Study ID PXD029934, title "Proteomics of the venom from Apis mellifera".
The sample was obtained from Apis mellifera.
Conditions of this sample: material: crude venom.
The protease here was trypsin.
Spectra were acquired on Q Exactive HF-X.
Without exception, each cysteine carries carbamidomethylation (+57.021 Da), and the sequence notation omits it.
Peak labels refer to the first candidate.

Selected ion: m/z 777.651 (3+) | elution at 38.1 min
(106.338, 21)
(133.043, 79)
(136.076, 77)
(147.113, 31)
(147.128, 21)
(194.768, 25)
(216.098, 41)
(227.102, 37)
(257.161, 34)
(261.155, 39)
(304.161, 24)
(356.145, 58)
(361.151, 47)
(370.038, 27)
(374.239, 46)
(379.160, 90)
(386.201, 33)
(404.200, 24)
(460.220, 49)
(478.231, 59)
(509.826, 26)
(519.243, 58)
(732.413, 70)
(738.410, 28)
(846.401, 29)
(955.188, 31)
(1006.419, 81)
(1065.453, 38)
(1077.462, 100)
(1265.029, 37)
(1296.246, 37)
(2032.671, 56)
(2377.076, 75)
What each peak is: 133.043 Imm-C(cam) | 136.076 Imm-Y | 147.113 y_1 | 216.098 b_2 | 227.102 internal PE | 257.161 y_2-H2O | 356.145 internal PEE | 361.151 b_3-H2O | 379.160 b_3 | 386.201 y_3-H2O | 460.220 b_4-H2O | 478.231 b_4 | 519.243 y_4 | 846.401 y_7 | 1006.419 y_8 | 1077.462 y_9
Potential peptides:
  QSYVPEECTCACNNVDEQK (very likely, 90%)
Molecular formula: C92H143N27O38S3 | Theoretical neutral mass: 2329.9249 Da | Matched intensity: 59% | Bond coverage: 8 of 18 | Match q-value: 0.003 | Protein match: Uncharacterized protein LOC408666 (408666, A0A7M7M3X6) | Protein's organism: Apis mellifera | Measured neutral mass: 2329.931 Da | Order not fixed by the main ion series: Q1-S2, P5-C10, N13-V15, D16-Q18